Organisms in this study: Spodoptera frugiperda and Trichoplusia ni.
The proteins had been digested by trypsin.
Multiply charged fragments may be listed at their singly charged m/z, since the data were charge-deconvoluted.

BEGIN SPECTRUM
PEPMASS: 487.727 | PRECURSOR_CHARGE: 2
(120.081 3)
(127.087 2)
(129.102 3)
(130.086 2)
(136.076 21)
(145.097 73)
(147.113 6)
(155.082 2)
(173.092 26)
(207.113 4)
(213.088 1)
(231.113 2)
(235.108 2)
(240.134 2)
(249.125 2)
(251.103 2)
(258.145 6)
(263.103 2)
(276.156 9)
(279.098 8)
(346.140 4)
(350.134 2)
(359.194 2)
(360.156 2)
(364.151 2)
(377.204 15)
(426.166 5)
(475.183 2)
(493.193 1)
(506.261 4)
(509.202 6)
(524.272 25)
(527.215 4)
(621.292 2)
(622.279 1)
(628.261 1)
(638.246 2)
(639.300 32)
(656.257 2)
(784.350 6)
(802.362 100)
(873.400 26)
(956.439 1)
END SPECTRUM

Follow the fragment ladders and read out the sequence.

Precursor neutral mass is 973.439 Da (m/z 487.727, charge state 2+).

y series, C-terminal end first, starting from the mass of water plus a proton (19.018):
y1 147.113: +128.095 = K
y2 276.156: +129.043 = E
y3 377.204: +101.048 = T
y4 524.272: +147.068 = F
y5 639.300: +115.028 = D
y6 802.362: +163.062 = Y
y7 873.400: +71.038 = A
End of the y ladder to MH+: 101.05 = T

Peptide match TAYDFTEK; calc. mass 973.439 Da.

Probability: 99%
Annotated peaks:
immonium F 120.081
y1-H2O 129.102
y1-NH3 130.086
immonium Y 136.076
a2 145.097
y1 147.113
b2-H2O 155.082
b2 173.092
int(AY-CO) 207.113
int(FT-H2O) 231.113
int(AY) 235.108
int(FT) 249.125
int(YD-CO) 251.103
y2-H2O 258.145
int(DF) 263.103
y2 276.156
int(YD) 279.098
int(DFT-H2O) 346.140
int(AYD) 350.134
y3-H2O 359.194
int(DFT) 364.151
y3 377.204
int(YDF) 426.166
int(DFTE) 493.193
y4-H2O 506.261
y4 524.272
int(YDFT) 527.215
y5-H2O 621.292
y5-NH3 622.279
y5 639.300
y6-H2O 784.350
y6 802.362
y7 873.400